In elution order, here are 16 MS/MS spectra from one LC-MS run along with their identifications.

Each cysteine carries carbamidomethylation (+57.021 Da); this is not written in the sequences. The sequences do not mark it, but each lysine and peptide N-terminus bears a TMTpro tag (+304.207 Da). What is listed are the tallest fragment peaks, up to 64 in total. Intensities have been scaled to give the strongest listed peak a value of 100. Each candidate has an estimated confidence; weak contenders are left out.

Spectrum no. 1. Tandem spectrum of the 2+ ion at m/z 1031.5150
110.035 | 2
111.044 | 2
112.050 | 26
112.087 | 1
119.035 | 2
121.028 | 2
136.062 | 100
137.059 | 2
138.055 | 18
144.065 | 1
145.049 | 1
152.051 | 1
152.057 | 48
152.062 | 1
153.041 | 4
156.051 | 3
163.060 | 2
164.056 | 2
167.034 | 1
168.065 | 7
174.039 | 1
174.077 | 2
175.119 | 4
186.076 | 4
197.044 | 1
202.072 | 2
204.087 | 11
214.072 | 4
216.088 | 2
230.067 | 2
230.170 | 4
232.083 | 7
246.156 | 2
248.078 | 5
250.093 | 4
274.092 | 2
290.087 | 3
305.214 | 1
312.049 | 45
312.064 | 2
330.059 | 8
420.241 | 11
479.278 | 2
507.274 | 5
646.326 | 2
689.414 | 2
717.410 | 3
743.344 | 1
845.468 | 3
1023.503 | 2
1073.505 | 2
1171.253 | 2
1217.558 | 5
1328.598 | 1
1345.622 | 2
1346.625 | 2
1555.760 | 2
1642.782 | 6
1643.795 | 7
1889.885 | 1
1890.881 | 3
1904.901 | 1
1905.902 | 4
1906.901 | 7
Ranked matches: {"DSPLQGSGQQNSQAGQR": "90%"}
Molecular formula: C76[13C]7H137N27[15N]2O32 | Theoretical neutral mass: 2061.0160 Da | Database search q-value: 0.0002 | From protein: Mitogen-activated protein kinase kinase kinase kinase 4 (MAP4K4, O95819)
Fragment ions: 112.087: immonium R-17, 175.119: y1, 305.214: tag ion, 420.241: b1, 479.278: a2, 507.274: b2, 646.326: y6, 689.414: a4, 717.410: b4, 743.344: y7-17, 845.468: b5, 1073.505: y10, 1217.558: y12, 1328.598: y13-17, 1345.622: y13, 1346.625: y13 13C, 1555.760: y15, 1642.782: y16, 1643.795: y16 13C

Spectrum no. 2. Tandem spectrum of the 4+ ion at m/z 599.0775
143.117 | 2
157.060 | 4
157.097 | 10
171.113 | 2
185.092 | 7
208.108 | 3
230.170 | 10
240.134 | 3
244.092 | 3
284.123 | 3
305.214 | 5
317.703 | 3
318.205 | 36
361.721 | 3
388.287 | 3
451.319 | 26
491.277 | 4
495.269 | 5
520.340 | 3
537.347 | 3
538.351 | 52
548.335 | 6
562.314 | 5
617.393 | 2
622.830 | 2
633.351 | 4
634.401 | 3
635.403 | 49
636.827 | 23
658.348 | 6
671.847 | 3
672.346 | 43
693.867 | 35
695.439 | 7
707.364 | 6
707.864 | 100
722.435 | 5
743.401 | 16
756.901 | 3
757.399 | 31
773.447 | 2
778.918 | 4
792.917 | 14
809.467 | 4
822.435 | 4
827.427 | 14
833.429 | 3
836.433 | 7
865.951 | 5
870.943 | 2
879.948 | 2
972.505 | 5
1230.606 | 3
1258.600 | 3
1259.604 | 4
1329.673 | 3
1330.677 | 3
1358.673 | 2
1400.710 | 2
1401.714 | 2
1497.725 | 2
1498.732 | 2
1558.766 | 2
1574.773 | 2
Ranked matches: {"GEAAAERPGEAAVASSPSK": "99%"}
Molecular formula: C89[13C]14H171N25[15N]4O35 | Theoretical neutral mass: 2392.2843 Da | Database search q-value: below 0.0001 | From protein: Myristoylated alanine-rich C-kinase substrate (MARCKS, P29966)
Fragment ions: 143.117: internal-AV-28, 157.097: internal-SP-28, 171.113: internal-AV, 185.092: internal-SP, 284.123: internal-PGE, 305.214: tag ion, 318.205: y3(2+), 361.721: y4(2+), 451.319: y1, 491.277: b2, 495.269: b7(2+), 520.340: y2-18, 538.351: y2, 562.314: b3, 617.393: y3-18, 633.351: b4, 635.403: y3, 636.827: b10(2+), 672.346: b11(2+), 707.864: b12(2+), 722.435: y4, 757.399: b13(2+), 792.917: b14(2+), 809.467: y5, 827.427: b15-18(2+), 833.429: b6, 836.433: b15(2+), 870.943: b16-18(2+), 879.948: b16(2+), 972.505: b7-17

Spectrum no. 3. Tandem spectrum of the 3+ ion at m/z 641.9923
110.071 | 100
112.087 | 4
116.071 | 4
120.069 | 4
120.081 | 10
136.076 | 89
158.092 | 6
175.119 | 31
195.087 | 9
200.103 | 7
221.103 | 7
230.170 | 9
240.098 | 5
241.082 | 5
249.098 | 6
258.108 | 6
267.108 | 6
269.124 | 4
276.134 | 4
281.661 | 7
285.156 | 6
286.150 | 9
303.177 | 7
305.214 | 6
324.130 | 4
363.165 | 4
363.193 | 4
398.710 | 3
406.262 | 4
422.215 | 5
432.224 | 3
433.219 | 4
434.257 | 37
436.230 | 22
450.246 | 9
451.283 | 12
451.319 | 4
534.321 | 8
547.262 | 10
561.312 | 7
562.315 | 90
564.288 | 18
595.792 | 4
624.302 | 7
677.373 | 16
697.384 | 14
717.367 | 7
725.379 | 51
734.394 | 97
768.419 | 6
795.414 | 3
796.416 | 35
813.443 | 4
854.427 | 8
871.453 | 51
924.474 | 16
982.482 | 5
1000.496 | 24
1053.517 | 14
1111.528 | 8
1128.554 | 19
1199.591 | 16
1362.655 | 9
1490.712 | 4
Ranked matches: {"EQYAQEHGLNFQR": "99%"}
Molecular formula: C78[13C]7H127N23[15N]2O26 | Theoretical neutral mass: 1922.9560 Da | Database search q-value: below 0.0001 | From protein: Phosphomevalonate kinase (PMVK, Q15126)
Fragment ions: 110.071: immonium H, 112.087: immonium R-17, 120.081: immonium F, 136.076: immonium Y, 158.092: y1-17, 175.119: y1, 195.087: internal-HG, 200.103: internal-AQ, 240.098: internal-QE-18, 249.098: internal-EH-18, 258.108: internal-QE, 267.108: internal-EH, 276.134: internal-FQ, 285.156: internal-GLN, 286.150: y2-17, 303.177: y2, 305.214: tag ion, 324.130: internal-EHG, 363.165: internal-QYA, 406.262: a1, 422.215: internal-HGLN, 432.224: internal-GLNF, 433.219: y3-17, 434.257: b1, 436.230: y7(2+), 450.246: y3, 534.321: a2, 547.262: y4-17, 562.315: b2, 564.288: y4, 595.792: b7(2+), 624.302: b8(2+), 677.373: y5, 697.384: a3, 717.367: y6-17, 725.379: b3, 734.394: y6, 768.419: a4, 796.416: b4, 854.427: y7-17, 871.453: y7, 924.474: b5, 982.482: y8-18, 1000.496: y8, 1053.517: b6, 1111.528: y9-17, 1128.554: y9, 1199.591: y10, 1362.655: y11, 1490.712: y12

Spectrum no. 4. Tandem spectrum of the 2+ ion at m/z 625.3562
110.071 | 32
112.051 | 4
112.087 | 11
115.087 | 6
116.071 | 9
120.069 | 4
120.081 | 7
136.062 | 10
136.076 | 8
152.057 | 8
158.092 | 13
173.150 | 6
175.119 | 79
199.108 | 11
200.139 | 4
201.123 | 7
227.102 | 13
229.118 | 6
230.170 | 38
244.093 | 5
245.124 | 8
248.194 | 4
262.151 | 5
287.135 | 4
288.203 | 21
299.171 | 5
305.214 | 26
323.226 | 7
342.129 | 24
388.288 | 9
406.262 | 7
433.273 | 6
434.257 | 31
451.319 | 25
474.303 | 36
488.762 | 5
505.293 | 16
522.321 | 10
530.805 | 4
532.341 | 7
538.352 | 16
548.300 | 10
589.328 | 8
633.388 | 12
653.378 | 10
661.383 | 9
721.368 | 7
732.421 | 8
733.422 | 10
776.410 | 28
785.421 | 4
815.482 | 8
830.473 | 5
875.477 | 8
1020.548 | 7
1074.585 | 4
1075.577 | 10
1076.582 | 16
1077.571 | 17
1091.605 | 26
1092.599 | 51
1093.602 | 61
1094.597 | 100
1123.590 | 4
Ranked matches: {"GAVEDVISR": "99%"}
Molecular formula: C47[13C]7H93N13[15N]2O18 | Theoretical neutral mass: 1248.6999 Da | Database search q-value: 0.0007 | From protein: NF-kappa-B-repressing factor (NKRF, O15226)
Fragment ions: 112.087: immonium R-17, 158.092: y1-17, 175.119: y1, 245.124: y2-17, 262.151: y2, 305.214: tag ion, 433.273: b2, 474.303: y4, 532.341: b3, 589.328: y5, 633.388: a4, 661.383: b4, 776.410: b5, 875.477: b6

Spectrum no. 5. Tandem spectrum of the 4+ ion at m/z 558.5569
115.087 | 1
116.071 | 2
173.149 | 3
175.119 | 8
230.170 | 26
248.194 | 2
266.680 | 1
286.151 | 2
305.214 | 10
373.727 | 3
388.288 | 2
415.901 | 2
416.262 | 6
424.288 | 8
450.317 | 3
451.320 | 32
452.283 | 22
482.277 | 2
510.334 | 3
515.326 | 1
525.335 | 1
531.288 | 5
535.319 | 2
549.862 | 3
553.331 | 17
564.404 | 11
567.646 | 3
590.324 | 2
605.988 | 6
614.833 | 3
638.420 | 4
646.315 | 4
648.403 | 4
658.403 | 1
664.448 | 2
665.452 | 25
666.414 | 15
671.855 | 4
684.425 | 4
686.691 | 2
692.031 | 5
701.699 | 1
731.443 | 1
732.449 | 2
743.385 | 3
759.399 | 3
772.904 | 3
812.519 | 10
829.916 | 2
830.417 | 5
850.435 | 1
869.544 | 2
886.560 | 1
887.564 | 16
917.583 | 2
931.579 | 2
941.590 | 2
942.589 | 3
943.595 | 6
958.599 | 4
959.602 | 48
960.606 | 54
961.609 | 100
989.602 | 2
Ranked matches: {"ARVDVERDNLLDDLQR": "90%"}
Molecular formula: C87[13C]7H160N28[15N]2O32 | Theoretical neutral mass: 2230.1990 Da | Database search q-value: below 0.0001 | From protein: Desmin (DES, P17661)
Fragment ions: 175.119: y1, 266.680: b2(2+), 286.151: y2-17, 305.214: tag ion, 373.727: b4(2+), 415.901: b8(3+), 416.262: y3, 515.326: b2-17, 531.288: y4, 567.646: b12(3+), 605.988: b13(3+), 614.833: b8-17(2+), 646.315: y5, 671.855: b9-17(2+), 743.385: y12(2+), 759.399: y6, 850.435: y14(2+)

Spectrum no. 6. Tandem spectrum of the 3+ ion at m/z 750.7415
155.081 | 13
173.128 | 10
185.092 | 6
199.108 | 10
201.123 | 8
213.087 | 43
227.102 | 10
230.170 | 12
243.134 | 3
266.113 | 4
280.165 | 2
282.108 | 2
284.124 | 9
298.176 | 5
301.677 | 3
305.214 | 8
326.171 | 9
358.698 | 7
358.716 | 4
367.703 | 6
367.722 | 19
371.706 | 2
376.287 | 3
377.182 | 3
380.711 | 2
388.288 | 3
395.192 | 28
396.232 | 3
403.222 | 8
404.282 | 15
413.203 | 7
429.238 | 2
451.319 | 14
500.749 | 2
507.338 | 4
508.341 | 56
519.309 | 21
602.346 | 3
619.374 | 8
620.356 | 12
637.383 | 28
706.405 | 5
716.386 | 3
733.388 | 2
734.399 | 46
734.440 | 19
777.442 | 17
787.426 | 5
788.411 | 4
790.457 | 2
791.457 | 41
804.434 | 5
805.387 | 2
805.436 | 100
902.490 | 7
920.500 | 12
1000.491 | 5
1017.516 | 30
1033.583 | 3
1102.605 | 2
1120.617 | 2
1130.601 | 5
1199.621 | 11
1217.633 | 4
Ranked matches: {"VDTNAPDLSLEGPEGK": "99%"}
Molecular formula: C85[13C]14H162N20[15N]4O34 | Theoretical neutral mass: 2249.2036 Da | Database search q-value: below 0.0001 | From protein: Neuroblast differentiation-associated protein AHNAK (AHNAK, Q09666)
Fragment ions: 155.081: internal-GP, 173.128: internal-LS-28, 185.092: internal-PD-28, 199.108: internal-PE-28, 201.123: internal-LS, 213.087: internal-PD, 227.102: internal-PE, 243.134: internal-LE, 284.124: internal-APD, 305.214: tag ion, 326.171: internal-PDL, 358.716: y4-18(2+), 367.722: y4(2+), 376.287: a1, 396.232: y5(2+), 404.282: b1, 413.203: internal-PDLS, 429.238: internal-DLSL, 451.319: y1, 508.341: y2, 519.309: b2, 602.346: b3-18, 619.374: y3-18, 620.356: b3, 637.383: y3, 706.405: a4, 716.386: b4-18, 734.399: b4, 734.440: y4, 777.442: a5, 787.426: b5-18, 788.411: b5-17, 791.457: y5, 805.436: b5, 902.490: b6, 920.500: y6, 1000.491: b7-17, 1017.516: b7, 1033.583: y7, 1102.605: y8-18, 1120.617: y8, 1130.601: b8, 1199.621: b9-18, 1217.633: b9

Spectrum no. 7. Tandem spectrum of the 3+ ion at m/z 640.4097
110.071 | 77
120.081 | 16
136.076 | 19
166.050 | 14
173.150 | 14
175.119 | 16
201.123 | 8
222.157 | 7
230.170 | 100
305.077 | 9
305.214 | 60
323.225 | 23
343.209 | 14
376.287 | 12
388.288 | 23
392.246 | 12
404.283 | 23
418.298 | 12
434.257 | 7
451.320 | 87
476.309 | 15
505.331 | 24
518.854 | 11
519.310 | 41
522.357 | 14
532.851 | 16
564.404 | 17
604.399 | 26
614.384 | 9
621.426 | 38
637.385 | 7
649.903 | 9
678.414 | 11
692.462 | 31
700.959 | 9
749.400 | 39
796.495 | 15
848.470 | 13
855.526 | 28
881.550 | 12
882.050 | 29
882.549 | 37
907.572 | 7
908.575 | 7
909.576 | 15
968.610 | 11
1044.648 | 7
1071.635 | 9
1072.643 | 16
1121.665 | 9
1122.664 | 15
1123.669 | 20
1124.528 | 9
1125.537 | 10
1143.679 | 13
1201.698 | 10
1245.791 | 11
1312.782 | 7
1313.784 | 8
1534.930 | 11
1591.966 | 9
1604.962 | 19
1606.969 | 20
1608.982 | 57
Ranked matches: {"VDKLYAGLK": "99%"}
Molecular formula: C71[13C]21H154N14[15N]6O22 | Theoretical neutral mass: 1918.2073 Da | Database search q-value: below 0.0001
Fragment ions: 136.076: immonium Y, 305.214: tag ion, 376.287: a1, 404.283: b1, 451.320: y1, 476.309: b3(2+), 519.310: b2, 532.851: b4(2+), 564.404: y2, 604.399: y3-17, 614.384: b5(2+), 621.426: y3, 649.903: b6(2+), 678.414: b7(2+), 692.462: y4, 700.959: y7(2+), 855.526: y5, 968.610: y6

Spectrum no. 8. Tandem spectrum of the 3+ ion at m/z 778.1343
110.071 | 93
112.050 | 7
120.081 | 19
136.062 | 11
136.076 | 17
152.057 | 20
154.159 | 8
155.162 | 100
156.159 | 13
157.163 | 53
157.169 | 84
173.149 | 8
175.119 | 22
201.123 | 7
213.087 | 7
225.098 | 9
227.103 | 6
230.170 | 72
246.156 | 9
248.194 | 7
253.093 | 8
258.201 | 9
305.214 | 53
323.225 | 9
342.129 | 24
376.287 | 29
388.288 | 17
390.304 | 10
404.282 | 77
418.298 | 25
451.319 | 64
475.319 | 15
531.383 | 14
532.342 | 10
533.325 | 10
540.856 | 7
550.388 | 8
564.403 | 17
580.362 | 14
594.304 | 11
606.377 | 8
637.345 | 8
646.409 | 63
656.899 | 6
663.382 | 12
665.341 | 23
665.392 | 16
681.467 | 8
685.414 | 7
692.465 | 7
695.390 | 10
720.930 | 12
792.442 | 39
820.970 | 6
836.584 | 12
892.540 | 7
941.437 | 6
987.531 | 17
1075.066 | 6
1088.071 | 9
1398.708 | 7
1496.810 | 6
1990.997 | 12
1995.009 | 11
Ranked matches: {"VKPFMTGAAEQIK": "99%"}
Molecular formula: C88[13C]21H181N19[15N]6O27S | Theoretical neutral mass: 2331.3806 Da | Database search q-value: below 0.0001
Fragment ions: 120.081: immonium F, 305.214: tag ion, 376.287: a1, 404.282: b1, 451.319: y1, 532.342: b4-17(2+), 540.856: b4(2+), 564.403: y2, 606.377: b5(2+), 656.899: b6(2+), 685.414: b7(2+), 692.465: y3, 720.930: b8(2+), 820.970: b10(2+), 836.584: b2, 892.540: y5, 1496.810: y11
Probable second peptide in the scan: LLDPEDISVDHPDEK, charge 3, m/z 777.42; its peaks: 531.383: b2, 580.362: y2, 646.409: b3, 695.390: y3, 792.442: y4, 987.531: b6

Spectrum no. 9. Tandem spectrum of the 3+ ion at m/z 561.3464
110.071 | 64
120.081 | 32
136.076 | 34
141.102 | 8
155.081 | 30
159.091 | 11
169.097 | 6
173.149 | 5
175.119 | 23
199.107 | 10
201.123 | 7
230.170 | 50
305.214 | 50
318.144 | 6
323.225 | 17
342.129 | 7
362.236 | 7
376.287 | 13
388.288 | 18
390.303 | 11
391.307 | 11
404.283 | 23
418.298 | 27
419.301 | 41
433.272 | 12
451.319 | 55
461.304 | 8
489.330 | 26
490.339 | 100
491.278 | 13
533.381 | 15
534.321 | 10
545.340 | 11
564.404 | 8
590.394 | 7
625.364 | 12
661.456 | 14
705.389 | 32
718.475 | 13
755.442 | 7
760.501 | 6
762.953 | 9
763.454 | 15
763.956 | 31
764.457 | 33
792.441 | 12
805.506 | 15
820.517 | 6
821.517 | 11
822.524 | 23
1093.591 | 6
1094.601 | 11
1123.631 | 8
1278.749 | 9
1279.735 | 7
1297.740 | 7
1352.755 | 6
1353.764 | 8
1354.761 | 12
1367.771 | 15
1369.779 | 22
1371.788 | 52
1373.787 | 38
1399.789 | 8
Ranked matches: {"VWDISGLRK": "85%"}
Molecular formula: C65[13C]14H130N16[15N]4O19 | Theoretical neutral mass: 1681.0172 Da | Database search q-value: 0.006 | From protein: Coatomer subunit alpha (COPA, P53621)
Fragment ions: 159.091: immonium W, 305.214: tag ion, 376.287: a1, 404.283: b1, 451.319: y1, 489.330: y6(2+), 590.394: y2-17, 705.389: b3, 760.501: y4-17, 1278.749: y8

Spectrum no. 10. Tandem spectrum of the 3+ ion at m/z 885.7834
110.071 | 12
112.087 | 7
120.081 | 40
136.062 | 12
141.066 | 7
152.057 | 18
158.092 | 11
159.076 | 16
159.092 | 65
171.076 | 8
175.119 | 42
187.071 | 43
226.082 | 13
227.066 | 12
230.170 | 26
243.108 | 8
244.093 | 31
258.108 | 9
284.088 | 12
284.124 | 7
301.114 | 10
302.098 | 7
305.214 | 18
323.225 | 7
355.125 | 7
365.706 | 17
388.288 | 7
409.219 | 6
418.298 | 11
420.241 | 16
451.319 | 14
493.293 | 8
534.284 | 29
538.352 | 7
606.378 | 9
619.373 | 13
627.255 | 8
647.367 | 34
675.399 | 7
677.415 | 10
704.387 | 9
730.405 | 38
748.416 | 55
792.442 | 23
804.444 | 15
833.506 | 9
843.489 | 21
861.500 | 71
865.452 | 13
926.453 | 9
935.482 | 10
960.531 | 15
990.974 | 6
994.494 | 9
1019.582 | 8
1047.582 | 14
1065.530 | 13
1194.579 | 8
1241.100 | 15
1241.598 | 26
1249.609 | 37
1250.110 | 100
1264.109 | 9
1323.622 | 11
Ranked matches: {"LQEEMLQREEAENTLQSFR": "99%"}
Molecular formula: C106[13C]7H184N30[15N]2O39S | Theoretical neutral mass: 2654.3295 Da | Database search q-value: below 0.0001 | From protein: Vimentin (VIM, P08670)
Fragment ions: 112.087: immonium R-17, 120.081: immonium F, 158.092: y1-17, 175.119: y1, 305.214: tag ion, 409.219: y3, 418.298: b1, 675.399: b3, 804.444: b4, 865.452: y7, 926.453: y15(2+), 935.482: b5, 990.974: y16(2+), 994.494: y8, 1065.530: y9, 1194.579: y10, 1323.622: y11

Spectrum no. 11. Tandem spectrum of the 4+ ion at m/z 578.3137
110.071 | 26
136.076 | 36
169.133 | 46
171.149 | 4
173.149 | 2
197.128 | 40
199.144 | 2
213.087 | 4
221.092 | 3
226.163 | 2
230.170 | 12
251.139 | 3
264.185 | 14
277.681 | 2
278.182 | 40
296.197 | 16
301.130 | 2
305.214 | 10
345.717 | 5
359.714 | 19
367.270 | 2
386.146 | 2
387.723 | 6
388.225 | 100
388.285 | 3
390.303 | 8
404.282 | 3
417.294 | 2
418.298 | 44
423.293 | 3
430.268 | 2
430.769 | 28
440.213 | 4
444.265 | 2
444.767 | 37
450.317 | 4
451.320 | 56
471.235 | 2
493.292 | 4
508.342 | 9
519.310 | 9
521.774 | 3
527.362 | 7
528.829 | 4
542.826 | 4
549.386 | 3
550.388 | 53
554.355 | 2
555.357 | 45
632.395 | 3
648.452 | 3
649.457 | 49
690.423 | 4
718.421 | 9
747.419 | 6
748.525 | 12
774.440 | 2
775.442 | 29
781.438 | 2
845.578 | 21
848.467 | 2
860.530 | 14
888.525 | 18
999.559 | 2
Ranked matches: {"VDIDTPDINIEGSEGK": "90%"}
Molecular formula: C87[13C]14H166N20[15N]4O36 | Theoretical neutral mass: 2309.2248 Da | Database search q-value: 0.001 | From protein: Neuroblast differentiation-associated protein AHNAK (AHNAK, Q09666)
Fragment ions: 226.163: y1(2+), 305.214: tag ion, 404.282: b1, 451.320: y1, 508.342: y2, 519.310: b2, 632.395: b3, 747.419: b4, 781.438: y5, 848.467: b5
Probable second peptide in the scan: LHYGLPVVVK, charge 3, m/z 578.37; its peaks: 550.388: y2, 555.357: b2, 649.457: y3, 718.421: b3, 748.525: y4, 775.442: b4, 845.578: y5, 888.525: b5

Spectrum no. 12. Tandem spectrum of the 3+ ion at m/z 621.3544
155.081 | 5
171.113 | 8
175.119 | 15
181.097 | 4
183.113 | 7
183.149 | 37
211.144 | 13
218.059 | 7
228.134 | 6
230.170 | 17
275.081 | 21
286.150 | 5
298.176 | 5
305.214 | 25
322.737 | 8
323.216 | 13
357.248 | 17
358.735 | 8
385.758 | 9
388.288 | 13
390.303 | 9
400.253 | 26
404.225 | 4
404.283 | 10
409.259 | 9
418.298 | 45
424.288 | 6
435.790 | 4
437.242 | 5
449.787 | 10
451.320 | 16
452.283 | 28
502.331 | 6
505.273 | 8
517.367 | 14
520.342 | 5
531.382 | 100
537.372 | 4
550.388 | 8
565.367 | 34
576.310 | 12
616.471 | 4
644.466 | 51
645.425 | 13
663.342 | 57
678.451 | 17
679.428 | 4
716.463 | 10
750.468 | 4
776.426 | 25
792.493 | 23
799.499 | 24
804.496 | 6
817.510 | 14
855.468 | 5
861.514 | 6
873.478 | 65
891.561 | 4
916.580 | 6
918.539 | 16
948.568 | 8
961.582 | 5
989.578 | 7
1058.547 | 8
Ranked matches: {"LLLCGGAPLSATTQR": "99%"}
Molecular formula: C74[13C]7H141N21[15N]2O24S | Theoretical neutral mass: 1861.0416 Da | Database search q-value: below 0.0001 | From protein: Fatty acid CoA ligase Acsl3 (ACSL3, O95573)
Fragment ions: 175.119: y1, 183.149: internal-PL-28, 211.144: internal-PL, 218.059: internal-CG, 275.081: internal-CGG, 286.150: y2-17, 298.176: internal-PLS, 305.214: tag ion, 390.303: a1, 404.225: y3, 418.298: b1, 437.242: y8(2+), 505.273: y4, 531.382: b2, 576.310: y5, 616.471: a3, 644.466: b3, 663.342: y6, 776.426: y7, 804.496: b4, 855.468: y8-18, 861.514: b5, 873.478: y8, 918.539: b6, 961.582: a7, 989.578: b7

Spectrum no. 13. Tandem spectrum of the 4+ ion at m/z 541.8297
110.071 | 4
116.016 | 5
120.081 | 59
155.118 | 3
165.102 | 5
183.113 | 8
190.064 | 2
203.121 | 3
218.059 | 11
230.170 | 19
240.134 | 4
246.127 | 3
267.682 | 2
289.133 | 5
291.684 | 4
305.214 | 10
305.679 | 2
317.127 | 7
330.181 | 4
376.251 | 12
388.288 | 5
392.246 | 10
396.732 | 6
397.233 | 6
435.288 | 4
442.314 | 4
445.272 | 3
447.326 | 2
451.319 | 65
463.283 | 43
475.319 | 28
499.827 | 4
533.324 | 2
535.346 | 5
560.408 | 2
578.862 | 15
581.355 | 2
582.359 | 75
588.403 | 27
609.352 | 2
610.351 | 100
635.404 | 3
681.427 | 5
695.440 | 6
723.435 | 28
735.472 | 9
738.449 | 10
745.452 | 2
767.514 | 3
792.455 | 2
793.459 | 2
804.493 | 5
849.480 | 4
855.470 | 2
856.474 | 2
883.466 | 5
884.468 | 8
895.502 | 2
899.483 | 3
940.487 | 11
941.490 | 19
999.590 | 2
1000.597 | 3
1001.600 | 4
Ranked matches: {"AVIFCLSADKK": "99%"}
Molecular formula: C80[13C]21H169N17[15N]6O25S | Theoretical neutral mass: 2163.2907 Da | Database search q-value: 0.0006 | From protein: Destrin (DSTN, P60981)
Fragment ions: 120.081: immonium F, 305.214: tag ion, 376.251: b1, 442.314: y2(2+), 447.326: a2, 451.319: y1, 475.319: b2, 499.827: y3(2+), 535.346: y4(2+), 560.408: a3, 578.862: y5(2+), 588.403: b3, 635.404: y6(2+), 735.472: b4, 895.502: b5
Probable second peptide in the scan: SAFLCGVMK, charge 3, m/z 540.97; its peaks: 463.283: b2, 582.359: y2, 610.351: b3, 681.427: y3, 723.435: b4, 738.449: y4, 883.466: b5, 940.487: b6

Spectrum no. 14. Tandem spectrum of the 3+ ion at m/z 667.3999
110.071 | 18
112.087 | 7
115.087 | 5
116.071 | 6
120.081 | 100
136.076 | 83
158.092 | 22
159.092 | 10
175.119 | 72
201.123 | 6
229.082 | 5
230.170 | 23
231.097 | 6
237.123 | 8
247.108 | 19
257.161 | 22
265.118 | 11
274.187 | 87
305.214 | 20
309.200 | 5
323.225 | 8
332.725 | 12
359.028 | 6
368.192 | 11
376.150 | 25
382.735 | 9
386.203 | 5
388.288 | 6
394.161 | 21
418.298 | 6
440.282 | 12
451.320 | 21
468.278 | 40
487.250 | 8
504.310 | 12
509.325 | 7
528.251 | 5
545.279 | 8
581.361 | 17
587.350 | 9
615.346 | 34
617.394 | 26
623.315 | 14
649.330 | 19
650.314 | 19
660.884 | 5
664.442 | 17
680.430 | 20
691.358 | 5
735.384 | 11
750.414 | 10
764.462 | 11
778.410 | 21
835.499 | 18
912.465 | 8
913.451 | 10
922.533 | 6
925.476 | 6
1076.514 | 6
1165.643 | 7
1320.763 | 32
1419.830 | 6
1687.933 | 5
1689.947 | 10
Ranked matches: {"YIVPMLTVDGKR": "90%"}
Molecular formula: C79[13C]14H156N18[15N]4O23S | Theoretical neutral mass: 1999.1785 Da | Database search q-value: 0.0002 | From protein: Aldo-keto reductase family 1 member A1 (AKR1A1, P14550)
Fragment ions: 112.087: immonium R-17, 136.076: immonium Y, 158.092: y1-17, 175.119: y1, 305.214: tag ion, 332.725: y3(2+), 440.282: a1, 468.278: b1, 581.361: b2, 660.884: y9(2+), 664.442: y3, 680.430: b3, 1320.763: y9, 1419.830: y10

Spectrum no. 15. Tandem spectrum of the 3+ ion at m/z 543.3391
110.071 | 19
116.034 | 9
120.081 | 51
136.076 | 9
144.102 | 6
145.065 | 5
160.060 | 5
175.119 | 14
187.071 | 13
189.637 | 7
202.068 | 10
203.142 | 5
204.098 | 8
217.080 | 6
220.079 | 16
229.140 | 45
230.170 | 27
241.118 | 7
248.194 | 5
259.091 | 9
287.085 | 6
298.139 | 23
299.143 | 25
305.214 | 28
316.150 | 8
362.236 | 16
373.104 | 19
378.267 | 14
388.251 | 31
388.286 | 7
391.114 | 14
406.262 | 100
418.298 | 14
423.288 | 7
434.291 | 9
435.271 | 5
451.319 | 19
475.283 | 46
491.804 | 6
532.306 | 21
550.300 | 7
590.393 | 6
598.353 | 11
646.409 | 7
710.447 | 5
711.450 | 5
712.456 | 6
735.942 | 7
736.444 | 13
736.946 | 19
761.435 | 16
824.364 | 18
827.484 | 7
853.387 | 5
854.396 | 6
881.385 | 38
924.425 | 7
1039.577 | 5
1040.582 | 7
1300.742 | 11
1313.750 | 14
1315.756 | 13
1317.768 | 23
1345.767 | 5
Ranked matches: {"LLDDLFRK": "90%"}
Molecular formula: C63[13C]14H128N14[15N]4O19 | Theoretical neutral mass: 1626.9954 Da | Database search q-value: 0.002 | From protein: Apoptotic chromatin condensation inducer in the nucleus (ACIN1, Q9UKV3)
Fragment ions: 120.081: immonium F, 305.214: tag ion, 418.298: b1, 434.291: y4(2+), 451.319: y1, 491.804: y5(2+), 590.393: y2-17, 646.409: b3, 761.435: b4

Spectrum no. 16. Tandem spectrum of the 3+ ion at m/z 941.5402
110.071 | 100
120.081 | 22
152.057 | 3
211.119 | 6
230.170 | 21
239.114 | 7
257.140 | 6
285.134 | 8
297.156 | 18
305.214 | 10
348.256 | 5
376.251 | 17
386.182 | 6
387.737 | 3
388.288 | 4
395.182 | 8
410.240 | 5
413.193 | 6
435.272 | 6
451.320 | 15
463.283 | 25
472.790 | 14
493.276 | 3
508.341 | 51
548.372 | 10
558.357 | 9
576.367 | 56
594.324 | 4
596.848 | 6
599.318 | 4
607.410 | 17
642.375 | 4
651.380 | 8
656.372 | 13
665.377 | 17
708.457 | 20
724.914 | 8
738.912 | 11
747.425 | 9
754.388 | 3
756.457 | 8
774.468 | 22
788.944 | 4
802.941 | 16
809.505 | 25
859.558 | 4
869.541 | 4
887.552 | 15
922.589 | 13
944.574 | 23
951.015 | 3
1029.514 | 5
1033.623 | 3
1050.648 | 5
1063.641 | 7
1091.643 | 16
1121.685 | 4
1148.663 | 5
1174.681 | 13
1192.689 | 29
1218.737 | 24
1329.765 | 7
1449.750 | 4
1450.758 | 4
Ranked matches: {"ASLPTLGFTHFQPAQLTTVGK": "99%"}
Molecular formula: C118[13C]14H210N28[15N]4O35 | Theoretical neutral mass: 2821.5987 Da | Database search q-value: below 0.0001 | From protein: Adenylosuccinate lyase (ADSL, P30566)
Fragment ions: 110.071: immonium H, 120.081: immonium F, 211.119: internal-TH-28, 239.114: internal-TH, 257.140: internal-HF-28, 285.134: internal-HF, 297.156: internal-QPA, 305.214: tag ion, 348.256: a1, 376.251: b1, 386.182: internal-FTH, 410.240: internal-PAQL, 413.193: internal-HFQ, 451.320: y1, 463.283: b2, 508.341: y2, 548.372: a3, 558.357: b3-18, 576.367: b3, 607.410: y3, 656.372: b10-18(2+), 665.377: b10(2+), 708.457: y4, 738.912: b11(2+), 756.457: b5-18, 774.468: b5, 802.941: b12(2+), 809.505: y5, 859.558: a6, 869.541: b6-18, 887.552: b6, 922.589: y6, 944.574: b7, 951.015: b15(2+), 1033.623: y7-17, 1050.648: y7, 1063.641: a8, 1091.643: b8, 1121.685: y8, 1174.681: b9-18, 1192.689: b9, 1218.737: y9

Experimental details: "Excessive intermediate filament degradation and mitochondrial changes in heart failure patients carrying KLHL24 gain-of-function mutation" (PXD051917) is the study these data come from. The origin of the sample is Homo sapiens. Cleaved with trypsin. Acquired on Orbitrap Exploris 480 with HCD.